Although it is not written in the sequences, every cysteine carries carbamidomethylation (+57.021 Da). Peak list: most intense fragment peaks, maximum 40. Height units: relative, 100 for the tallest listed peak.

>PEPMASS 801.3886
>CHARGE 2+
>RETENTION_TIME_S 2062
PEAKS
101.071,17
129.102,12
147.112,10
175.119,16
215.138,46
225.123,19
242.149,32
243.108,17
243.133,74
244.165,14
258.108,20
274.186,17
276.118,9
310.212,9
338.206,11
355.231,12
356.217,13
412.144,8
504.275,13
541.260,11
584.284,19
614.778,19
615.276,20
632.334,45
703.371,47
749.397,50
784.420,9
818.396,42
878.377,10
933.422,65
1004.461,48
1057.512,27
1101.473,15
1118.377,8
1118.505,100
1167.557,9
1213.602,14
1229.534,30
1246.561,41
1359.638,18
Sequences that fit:
1. ELIQNADDAGATEVR (prob. 99%)
Mods: none | Molecular formula: C65H108N20O27 | Calculated mass: 1600.7693 Da | Bond coverage: 11 of 14
Ions assigned: y(11)+ (1118.505) | b(2)+ (243.133) | y(9)+ (933.422) | y(10)+ (1004.461) | y(7)+ (703.371) | a(2)+ (215.138) | y(6)+ (632.334) | y(8)+ (818.396) | y(12)+ (1246.561) | int. IQ (242.149) | y(12)-NH3+ (1229.534) | y(12)-NH3++ (615.276) | b(2)-H2O+ (225.123) | y(12)-H2O++ (614.778) | y(13)+ (1359.638) | Imm-Q (101.071) | int. QN (243.108) | y(2)+ (274.186) | y(1)+ (175.119) | y(11)-NH3+ (1101.473) | y(4)+ (504.275) | b(3)+ (356.217) | int. LIQ (355.231) | b(3)-H2O+ (338.206)

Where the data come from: Sample origin: Actinia fragacea. Sample details: material: nematocysts; extract: SDT buffer protein extract, trypsin digest. Protein cleavage by trypsin. The instrument used was Q Exactive HF.